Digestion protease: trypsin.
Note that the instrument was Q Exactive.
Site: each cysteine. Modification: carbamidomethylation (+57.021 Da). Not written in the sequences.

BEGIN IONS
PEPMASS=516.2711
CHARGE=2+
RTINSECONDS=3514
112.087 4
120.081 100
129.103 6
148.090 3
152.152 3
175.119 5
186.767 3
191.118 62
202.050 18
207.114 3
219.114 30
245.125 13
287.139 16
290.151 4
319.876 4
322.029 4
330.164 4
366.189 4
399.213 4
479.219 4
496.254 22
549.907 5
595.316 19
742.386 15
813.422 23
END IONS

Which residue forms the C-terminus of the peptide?
R (arginine).

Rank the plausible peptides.
AFAFVSFSR
Conf.: confident

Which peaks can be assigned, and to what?
175.119: y1, 496.254: y4, 595.316: y5, 742.386: y6, 813.422: y7, 219.114: b2, 290.151: b3, 245.125: y2-NH3, 479.219: y4-NH3, 191.118: a2, 112.087: immonium R-NH3, 120.081: immonium F